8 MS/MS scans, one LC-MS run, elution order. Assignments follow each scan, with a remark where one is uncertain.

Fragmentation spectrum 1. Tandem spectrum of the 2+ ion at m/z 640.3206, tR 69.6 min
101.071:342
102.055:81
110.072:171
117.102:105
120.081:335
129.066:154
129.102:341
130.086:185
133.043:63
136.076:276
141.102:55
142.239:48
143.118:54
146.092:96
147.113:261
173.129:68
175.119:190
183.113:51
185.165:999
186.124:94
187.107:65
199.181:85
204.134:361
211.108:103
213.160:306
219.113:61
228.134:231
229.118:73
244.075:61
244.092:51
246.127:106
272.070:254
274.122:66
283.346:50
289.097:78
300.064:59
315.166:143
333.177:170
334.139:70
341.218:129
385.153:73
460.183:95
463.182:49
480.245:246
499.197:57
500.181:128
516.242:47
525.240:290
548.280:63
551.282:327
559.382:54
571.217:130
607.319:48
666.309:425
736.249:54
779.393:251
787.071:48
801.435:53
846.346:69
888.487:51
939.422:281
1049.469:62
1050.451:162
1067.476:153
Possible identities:
1. LVQC[+57.0215]IDAFEGK, high
Modified residues: carbamidomethylation on C4
Monoisotopic mass: 1278.6278 Da
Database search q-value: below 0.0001
Ion assignments:
101.071,immonium Q
102.055,immonium E
120.081,immonium F
129.102,y1-H2O+
130.086,y1-NH3+
133.043,immonium C(cam)
147.113,y1+
185.165,a2+
186.124,y2-H2O+
187.107,y2-NH3+
204.134,y2+
213.160,b2+
219.113,int(AF)
228.134,int(VQ)
229.118,int(ID)
246.127,int(C[+57.0215]I-CO)
274.122,int(C[+57.0215]I)
289.097,int(QC[+57.0215])
315.166,y3-H2O+
333.177,y3+
334.139,int(DAF)
341.218,b3+
460.183,int(C[+57.0215]IDA)
463.182,int(DAFE)
480.245,y4+
525.240,y9-H2O++
551.282,y5+
666.309,y6+
779.393,y7+
939.422,y8+
1049.469,y9-H2O+
1050.451,y9-NH3+
1067.476,y9+

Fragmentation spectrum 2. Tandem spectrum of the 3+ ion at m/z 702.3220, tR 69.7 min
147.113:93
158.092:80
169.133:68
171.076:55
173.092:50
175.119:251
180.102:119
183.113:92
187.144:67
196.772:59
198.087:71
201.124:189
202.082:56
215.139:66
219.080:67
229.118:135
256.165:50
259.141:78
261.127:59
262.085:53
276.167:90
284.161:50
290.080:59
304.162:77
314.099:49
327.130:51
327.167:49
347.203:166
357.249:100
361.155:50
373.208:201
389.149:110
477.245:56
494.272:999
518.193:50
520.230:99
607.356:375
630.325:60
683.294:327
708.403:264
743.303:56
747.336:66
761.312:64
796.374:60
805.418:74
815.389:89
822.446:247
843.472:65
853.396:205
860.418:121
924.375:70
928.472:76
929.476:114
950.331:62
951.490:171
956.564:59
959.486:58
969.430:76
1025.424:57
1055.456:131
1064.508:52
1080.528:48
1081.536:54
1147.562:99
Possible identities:
1. LDC[+57.0215]EKDYTEENTIFATR, high
Modified residues: carbamidomethylation on C3
Monoisotopic mass: 2103.9419 Da
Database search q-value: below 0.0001
Source protein: Polysaccharide biosynthesis domain containing 1 (pbdc1, A0A8P4GFD7)
Ion assignments:
158.092,y1-NH3+
173.092,int(AT)
175.119,y1+
187.144,int(TI-CO)
201.124,a2+
215.139,int(TI)
229.118,b2+
259.141,y2-NH3+
262.085,int(C[+57.0215]E-CO)
276.167,y2+
290.080,int(C[+57.0215]E)
347.203,y3+
361.155,a3+
389.149,b3+
477.245,y4-NH3+
494.272,y4+
518.193,b4+
607.356,y5+
708.403,y6+
743.303,b6-H2O+
761.312,b6+
805.418,y7-NH3+
822.446,y7+
924.375,b7+
951.490,y8+
1025.424,b8+
1080.528,y9+
1081.536,y9+ iso1

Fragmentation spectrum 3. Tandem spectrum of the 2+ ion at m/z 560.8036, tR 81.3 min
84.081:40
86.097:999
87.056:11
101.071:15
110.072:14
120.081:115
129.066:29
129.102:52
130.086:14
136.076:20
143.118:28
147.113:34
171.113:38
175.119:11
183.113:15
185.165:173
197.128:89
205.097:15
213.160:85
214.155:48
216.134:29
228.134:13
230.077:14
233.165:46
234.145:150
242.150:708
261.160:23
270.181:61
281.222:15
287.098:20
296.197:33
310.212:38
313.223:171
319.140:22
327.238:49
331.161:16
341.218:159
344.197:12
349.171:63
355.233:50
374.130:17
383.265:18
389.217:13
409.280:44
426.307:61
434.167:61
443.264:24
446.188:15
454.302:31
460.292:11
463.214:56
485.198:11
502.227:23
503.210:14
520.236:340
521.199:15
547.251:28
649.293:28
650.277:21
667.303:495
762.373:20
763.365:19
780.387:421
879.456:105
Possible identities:
1. AGLVLFGNDSK, high
Modified residues: none
Monoisotopic mass: 1119.5924 Da
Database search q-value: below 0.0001
Source protein: formyltetrahydrofolate dehydrogenase (aldh1l1, A0A8C4HCS5)
Ion assignments:
84.081,immonium K-NH3
86.097,immonium L/I
87.056,immonium N
101.071,a2+
120.081,immonium F
129.066,b2+
129.102,y1-H2O+
130.086,y1-NH3+
143.118,int(GL-CO)
147.113,y1+
171.113,int(GL)
185.165,int(LV-CO)
205.097,int(FG)
213.160,int(LV)
214.155,a3+
216.134,y2-H2O+
230.077,int(ND)
233.165,int(LF-CO)
234.145,y2+
242.150,b3+
261.160,int(LF)
270.181,int(GLV)
287.098,int(GND)
313.223,a4+
319.140,int(FGN)
331.161,y3-H2O+
341.218,b4+
349.171,y3+
374.130,int(GNDS)
383.265,int(GLVL)
426.307,a5+
434.167,int(FGND)
446.188,y4-NH3+
454.302,b5+
463.214,y4+
502.227,y5-H2O+
503.210,y5-NH3+
520.236,y5+
649.293,y6-H2O+
650.277,y6-NH3+
667.303,y6+
762.373,y7-H2O+
763.365,y7-NH3+
780.387,y7+
879.456,y8+

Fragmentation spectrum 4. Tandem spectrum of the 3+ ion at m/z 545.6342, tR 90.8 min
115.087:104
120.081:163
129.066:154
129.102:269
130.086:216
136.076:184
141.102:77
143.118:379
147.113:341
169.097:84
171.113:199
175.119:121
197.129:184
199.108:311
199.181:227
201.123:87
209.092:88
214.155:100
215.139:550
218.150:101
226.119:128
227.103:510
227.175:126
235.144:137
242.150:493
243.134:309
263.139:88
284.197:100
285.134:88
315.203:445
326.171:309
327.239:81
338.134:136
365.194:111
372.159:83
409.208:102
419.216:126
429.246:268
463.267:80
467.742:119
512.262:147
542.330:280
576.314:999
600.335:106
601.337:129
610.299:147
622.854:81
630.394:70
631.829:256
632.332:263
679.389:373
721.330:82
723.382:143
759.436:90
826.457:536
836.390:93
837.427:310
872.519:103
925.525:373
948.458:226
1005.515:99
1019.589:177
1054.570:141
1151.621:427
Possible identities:
1. AGILEPEVFHLNPAK, high
Modified residues: none
Monoisotopic mass: 1633.8828 Da
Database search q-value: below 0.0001
Source protein: Carnitine O-palmitoyltransferase 2, mitochondrial (cpt2, A0A8C4GJM7)
Ion assignments:
120.081,immonium F
129.066,b2+
129.102,y1-H2O+
130.086,y1-NH3+
141.102,int(PA-CO)
143.118,int(GI-CO)
147.113,y1+
169.097,int(PA)
171.113,int(GI)
199.108,int(EP-CO)
199.181,int(IL-CO)
201.123,y2-NH3+
209.092,int(EP-H2O)
214.155,a3+
215.139,int(LE-CO)
218.150,y2+
227.103,int(EP)
227.175,int(IL)
242.150,b3+
243.134,int(LE)
284.197,int(GIL)
285.134,int(FH)
315.203,y3+
326.171,int(PEV)
365.194,int(HLN)
429.246,y4+
463.267,y8++
512.262,int(FHLN)
542.330,y5+
576.314,y10++
610.299,int(PEVFH)
631.829,y11-H2O++
632.332,y11-H2O++ iso1
679.389,y6+
723.382,int(PEVFHL)
826.457,y7+
925.525,y8+
1054.570,y9+
1151.621,y10+

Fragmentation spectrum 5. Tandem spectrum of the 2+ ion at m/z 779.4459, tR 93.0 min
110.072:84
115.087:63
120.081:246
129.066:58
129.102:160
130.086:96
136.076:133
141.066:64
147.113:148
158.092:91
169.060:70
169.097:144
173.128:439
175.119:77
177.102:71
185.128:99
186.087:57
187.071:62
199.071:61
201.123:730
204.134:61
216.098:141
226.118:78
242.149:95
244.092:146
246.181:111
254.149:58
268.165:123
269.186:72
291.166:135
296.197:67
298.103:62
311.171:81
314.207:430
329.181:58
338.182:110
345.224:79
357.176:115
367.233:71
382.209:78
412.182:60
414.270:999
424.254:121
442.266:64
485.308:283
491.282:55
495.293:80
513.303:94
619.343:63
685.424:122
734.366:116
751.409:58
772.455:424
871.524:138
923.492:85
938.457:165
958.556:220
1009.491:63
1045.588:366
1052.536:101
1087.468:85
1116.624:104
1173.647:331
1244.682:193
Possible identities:
1. SLLAGASSVSSLAPAVK, high
Modified residues: none
Monoisotopic mass: 1556.8774 Da
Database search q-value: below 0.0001
Source protein: Acyl-CoA dehydrogenase family member 11 (A0A8C4HCT3)
Ion assignments:
129.066,int(AG)
129.102,y1-H2O+
130.086,y1-NH3+
147.113,y1+
169.097,int(AP)
173.128,a2+
185.128,int(LA)
201.123,b2+
216.098,int(GAS)
242.149,int(LAG)
246.181,y2+
268.165,int(PAV)
296.197,b3-H2O+
314.207,b3+
367.233,b4-H2O+
414.270,y4+
424.254,b5-H2O+
442.266,b5+
485.308,y5+
495.293,b6-H2O+
513.303,b6+
685.424,y7+
772.455,y8+
871.524,y9+
958.556,y10+
1045.588,y11+
1116.624,y12+
1173.647,y13+
1244.682,y14+

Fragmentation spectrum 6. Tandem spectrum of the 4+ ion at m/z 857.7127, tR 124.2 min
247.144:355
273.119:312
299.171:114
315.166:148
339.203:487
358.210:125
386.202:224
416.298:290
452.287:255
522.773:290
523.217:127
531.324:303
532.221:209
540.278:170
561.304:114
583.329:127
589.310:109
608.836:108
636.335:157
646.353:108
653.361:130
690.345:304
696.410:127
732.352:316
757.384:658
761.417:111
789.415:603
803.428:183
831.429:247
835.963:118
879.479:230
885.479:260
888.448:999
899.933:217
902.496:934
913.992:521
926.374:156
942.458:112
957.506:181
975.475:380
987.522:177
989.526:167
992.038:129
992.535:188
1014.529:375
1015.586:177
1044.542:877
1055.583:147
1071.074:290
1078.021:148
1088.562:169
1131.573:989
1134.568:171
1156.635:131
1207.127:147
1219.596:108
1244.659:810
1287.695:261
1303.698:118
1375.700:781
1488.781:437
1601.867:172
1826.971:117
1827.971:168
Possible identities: unassigned
Several fragments fit a peptide of similar m/z: EGSSHNWQHVIDQIGMFC[+57.0215]FTGLKPEQVER (4+), giving y6+ 757.384, y7+ 885.479, b8+ 926.374, y9+ 1055.583, y10+ 1156.635, y11+ 1303.698

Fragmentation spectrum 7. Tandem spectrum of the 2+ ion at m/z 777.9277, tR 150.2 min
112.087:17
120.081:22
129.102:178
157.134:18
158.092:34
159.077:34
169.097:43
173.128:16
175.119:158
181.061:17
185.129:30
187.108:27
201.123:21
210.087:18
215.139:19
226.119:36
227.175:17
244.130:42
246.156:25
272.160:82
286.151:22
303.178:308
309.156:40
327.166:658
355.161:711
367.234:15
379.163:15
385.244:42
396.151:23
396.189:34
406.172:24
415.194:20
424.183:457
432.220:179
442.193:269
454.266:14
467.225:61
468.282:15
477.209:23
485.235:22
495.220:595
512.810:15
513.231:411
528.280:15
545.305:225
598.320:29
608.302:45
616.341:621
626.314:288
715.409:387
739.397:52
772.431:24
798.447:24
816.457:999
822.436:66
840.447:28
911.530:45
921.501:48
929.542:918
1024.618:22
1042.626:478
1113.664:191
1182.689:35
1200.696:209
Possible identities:
1. [-17.0265]-QSGVSALLTVALEGAR, high
Modified residues: cyclisation to pyroglutamate on the N-terminus
Monoisotopic mass: 1553.8413 Da
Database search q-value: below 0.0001
Ion assignments:
112.087,immonium R-NH3
157.134,int(AL-CO)
158.092,y1-NH3+
159.077,int(SA)
169.097,int(VS-H2O)
173.128,int(TV-CO)
175.119,y1+
181.061,b2-H2O+
185.129,int(AL)
187.108,int(VS)
201.123,int(TV)
215.139,int(LT)
226.119,int(SGV-H2O)
227.175,int(LL)
244.130,int(SGV)
246.156,y2+
272.160,int(SAL)
286.151,y3-NH3+
303.178,y3+
327.166,a4+
355.161,b4+
385.244,int(SALL)
415.194,y4-NH3+
424.183,b5-H2O+
432.220,y4+
442.193,b5+
485.235,a6+
495.220,b6-H2O+
512.810,y10-H2O++
513.231,b6+
528.280,y5-NH3+
545.305,y5+
598.320,a7+
608.302,b7-H2O+
616.341,y6+
626.314,b7+
715.409,y7+
739.397,b8+
798.447,y8-H2O+
816.457,y8+
822.436,b9-H2O+
840.447,b9+
911.530,y9-H2O+
921.501,b10-H2O+
929.542,y9+
1024.618,y10-H2O+
1042.626,y10+
1113.664,y11+
1182.689,y12-H2O+
1200.696,y12+

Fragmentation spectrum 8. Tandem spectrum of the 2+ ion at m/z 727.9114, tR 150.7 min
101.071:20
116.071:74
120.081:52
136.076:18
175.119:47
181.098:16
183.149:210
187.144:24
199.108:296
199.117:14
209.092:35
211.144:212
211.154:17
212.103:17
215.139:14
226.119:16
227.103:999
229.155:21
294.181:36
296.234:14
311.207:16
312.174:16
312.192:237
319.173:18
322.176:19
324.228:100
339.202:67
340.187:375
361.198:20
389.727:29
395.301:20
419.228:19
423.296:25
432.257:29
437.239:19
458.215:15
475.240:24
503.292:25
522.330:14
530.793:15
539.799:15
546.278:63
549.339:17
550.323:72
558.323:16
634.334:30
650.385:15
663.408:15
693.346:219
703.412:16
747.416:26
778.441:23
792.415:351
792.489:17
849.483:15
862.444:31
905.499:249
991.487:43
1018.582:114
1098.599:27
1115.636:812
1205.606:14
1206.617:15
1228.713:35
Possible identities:
1. [+42.0106]-LSPPGLKMGKATGR, very low
2. [+42.0106]-LSPPLGKMGKATGR, very low
Two adjacent residues could be the other way round.
Ion assignments for the leading candidate:
175.119,y1+
215.139,a2+
312.192,a3+
322.176,b3-H2O+
340.187,b3+
419.228,b4-H2O+
437.239,b4+
558.323,y11++
905.499,b9-H2O+
1018.582,y10+
1115.636,y11+

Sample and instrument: Taxon: Dicentrarchus labrax. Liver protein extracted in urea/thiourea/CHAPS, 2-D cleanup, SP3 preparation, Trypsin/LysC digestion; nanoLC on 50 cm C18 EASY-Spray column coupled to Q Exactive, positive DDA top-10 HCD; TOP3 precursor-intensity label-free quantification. Proteins were digested with trypsin. Which instrument? Q Exactive.